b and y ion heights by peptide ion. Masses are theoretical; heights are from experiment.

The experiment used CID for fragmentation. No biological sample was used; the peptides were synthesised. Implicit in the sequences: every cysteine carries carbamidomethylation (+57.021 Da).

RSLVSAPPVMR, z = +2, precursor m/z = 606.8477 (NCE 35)
  175.119/16 y1
  244.140/4 b2
  272.166/2 b5++
  300.170/2 y5++
  306.159/8 y2
  307.685/2 b6++
  356.211/15 b7++
  357.224/8 b3
  405.228/16 y3
  428.739/10 y8++
  454.272/7 b9++
  456.293/12 b4
  485.281/21 y9++
  502.281/7 y4
  519.792/2 b10++
  528.797/4 y10++
  543.325/25 b5
  599.333/82 y5
  614.362/73 b6
  670.370/22 y6
  711.415/13 b7
  757.403/53 y7
  808.468/2 b8
  856.471/27 y8
  907.536/79 b9
  969.555/38 y9
  1038.576/100 b10
  1056.587/83 y10

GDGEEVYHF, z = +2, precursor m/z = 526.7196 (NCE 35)
  166.086/6 y1
  173.056/8 b2
  230.077/6 b3
  303.145/36 y2
  359.120/23 b4
  412.185/2 y6++
  440.695/15 y7++
  444.180/3 b8++
  466.208/99 y3
  488.162/20 b5
  498.209/14 y8++
  565.277/76 y4
  587.231/26 b6
  694.320/100 y5
  750.294/15 b7
  823.362/4 y6
  880.384/24 y7
  887.353/13 b8

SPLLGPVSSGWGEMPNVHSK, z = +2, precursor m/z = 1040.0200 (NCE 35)
  298.176/6 b3
  371.204/15 y3
  411.260/11 b4
  468.282/16 b5
  470.272/10 y4
  565.334/3 b6
  584.315/3 y5
  592.779/4 y10++
  621.290/3 y11++
  664.403/17 b7
  681.368/100 y6
  708.322/13 y13++
  751.435/8 b8
  757.856/5 y14++
  806.383/36 y15++
  812.408/52 y7
  834.894/78 y16++
  838.467/10 b9
  891.436/53 y17++
  895.488/10 b10
  923.451/28 b18++
  941.451/17 y8
  947.978/50 y18++
  966.967/19 b19++
  996.504/26 y19++
  998.472/67 y9
  1081.568/16 b11
  1138.589/6 b12
  1184.552/39 y10
  1241.573/49 y11
  1267.632/22 b13
  1328.605/40 y12
  1398.672/49 b14
  1415.637/63 y13
  1495.725/1 b15
  1514.706/5 y14
  1609.768/5 b16
  1611.758/57 y15
  1668.780/66 y16
  1708.836/16 b17
  1781.864/6 y17
  1845.895/3 b18
  1894.948/3 y18
  1932.927/3 b19

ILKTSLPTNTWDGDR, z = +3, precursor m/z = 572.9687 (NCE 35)
  227.175/18 b2
  324.640/7 y5++
  347.167/21 y3
  355.270/4 b3
  375.164/7 y6++
  377.247/7 b7++
  427.771/18 b8++
  432.186/11 y7++
  456.318/4 b4
  462.194/61 y4
  484.792/11 b9++
  531.236/100 y9++
  535.316/50 b10++
  543.350/14 b5
  587.778/14 y10++
  628.356/21 b11++
  648.274/75 y5
  656.434/96 b6
  681.818/11 y12++
  685.869/14 b12++
  745.865/71 y13++
  749.321/25 y6
  802.407/7 y14++
  854.535/14 b8
  863.364/14 y7
  964.412/4 y8
  968.578/11 b9
  1069.625/4 b10

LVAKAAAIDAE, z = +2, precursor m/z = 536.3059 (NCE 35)
  213.160/12 b2
  219.098/8 y2
  242.168/2 b5++
  334.124/40 y3
  412.292/6 b4
  427.261/17 b9++
  430.230/19 y9++
  447.209/13 y4
  462.779/39 b10++
  479.764/29 y10++
  483.329/6 b5
  518.246/29 y5
  554.366/21 b6
  589.283/2 y6
  625.403/18 b7
  660.320/3 y7
  738.487/100 b8
  788.415/2 y8
  853.514/22 b9
  859.452/33 y9
  924.551/24 b10
  958.520/1 y10

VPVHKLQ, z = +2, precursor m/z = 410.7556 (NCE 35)
  147.076/2 y1
  197.128/8 b2
  260.160/1 y2
  263.161/2 y4++
  296.197/4 b3
  312.695/10 y5++
  361.221/100 y6++
  388.255/5 y3
  433.256/2 b4
  525.314/16 y4
  624.383/15 y5
  674.435/4 b6
  721.436/3 y6

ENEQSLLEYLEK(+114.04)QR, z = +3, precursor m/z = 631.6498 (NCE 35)
  244.093/2 b2
  273.161/8 y3++
  303.178/6 y2
  337.683/15 y4++
  373.135/2 b3
  394.225/15 y5++
  475.756/22 y6++
  501.194/3 b4
  540.278/39 y7++
  545.315/21 y3
  588.226/7 b5
  596.820/63 y8++
  653.362/38 y9++
  674.358/14 y4
  696.878/100 y10++
  701.310/2 b6
  760.907/51 y11++
  787.442/6 y5
  814.394/1 b7
  825.428/28 y12++
  882.450/2 y13++
  943.437/3 b8
  950.505/4 y6
  1079.548/2 y7
  1106.500/2 b9

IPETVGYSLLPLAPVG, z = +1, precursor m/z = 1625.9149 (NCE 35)
  553.334/2 y6
  666.419/4 y7
  760.388/3 b7
  779.503/1 y8
  847.420/10 b8
  866.535/2 y9
  960.504/35 b9
  1029.598/4 y10
  1073.588/66 b10
  1086.619/3 y11
  1170.641/7 b11
  1185.688/2 y12
  1283.725/13 b12
  1286.735/2 y13
  1354.762/100 b13
  1415.778/3 y14
  1451.814/6 b14
  1512.831/3 y15
  1550.883/43 b15

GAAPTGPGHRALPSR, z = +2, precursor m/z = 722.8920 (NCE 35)
  262.151/4 y2
  297.156/3 b4
  359.204/59 y3
  373.683/3 b9++
  398.203/4 b5
  418.746/12 y7++
  451.733/4 b10++
  455.225/10 b6
  472.288/24 y4
  487.252/19 b11++
  495.783/28 y9++
  524.294/25 y10++
  543.325/63 y5
  552.278/3 b7
  574.818/18 y11++
  592.320/19 b13++
  609.299/6 b8
  623.344/100 y12++
  635.836/13 b14++
  658.863/44 y13++
  694.381/22 y14++
  699.426/19 y6
  746.358/16 b9
  836.485/15 y7
  893.506/3 y8
  902.459/29 b10
  973.496/69 b11
  990.559/4 y9
  1047.581/4 y10
  1086.580/99 b12
  1148.628/3 y11
  1183.633/4 b13
  1245.681/3 y12
  1270.665/26 b14
  1316.718/3 y13

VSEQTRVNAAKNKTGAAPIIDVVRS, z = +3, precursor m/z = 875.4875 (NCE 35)
  460.288/24 y4
  493.257/3 b9++
  575.315/6 y5
  592.823/4 b11++
  649.844/27 b12++
  663.891/7 y13++
  688.399/6 y6
  701.358/7 b6
  713.892/86 b13++
  720.912/6 y14++
  764.416/21 b14++
  784.960/10 y15++
  792.926/8 b15++
  800.426/10 b7
  801.483/7 y7
  820.478/10 y16++
  828.445/42 b16++
  855.997/27 y17++
  863.963/52 b17++
  898.536/100 y8
  912.490/4 b18++
  914.469/10 b8
  962.552/3 y19++
  969.032/4 b19++
  969.573/35 y9
  985.506/11 b9
  1025.574/10 b20++
  1040.610/18 y10
  1056.543/35 b10
  1083.087/44 b21++
  1091.127/1 y21++
  1097.631/69 y11
  1132.621/3 b22++
  1155.156/1 y22++
  1184.638/38 b11
  1198.679/79 y12
  1298.681/7 b12
  1326.774/8 y13
  1440.817/6 y14

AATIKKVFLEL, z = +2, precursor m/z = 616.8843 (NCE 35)
  243.158/56 b5++
  244.129/76 b3
  261.145/15 y2
  356.739/12 b7++
  357.213/24 b4
  374.229/19 y3
  430.274/7 b8++
  438.781/7 y7++
  485.308/14 b5
  486.816/17 b9++
  495.323/17 y8++
  521.297/17 y4
  545.847/100 y9++
  551.337/47 b10++
  581.366/27 y10++
  712.472/36 b7
  748.460/93 y6
  859.540/61 b8
  876.555/56 y7
  972.624/95 b9
  989.639/20 y8
  1090.687/10 y9
  1101.667/3 b10

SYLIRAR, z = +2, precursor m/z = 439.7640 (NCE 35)
  175.119/64 y1
  246.156/29 y2
  251.103/100 b2
  258.174/12 y4++
  314.716/45 y5++
  352.708/2 b6++
  364.187/38 b3
  396.248/40 y6++
  402.257/24 y3
  477.271/5 b4
  515.341/40 y4
  628.425/45 y5
  633.372/31 b5
  704.409/40 b6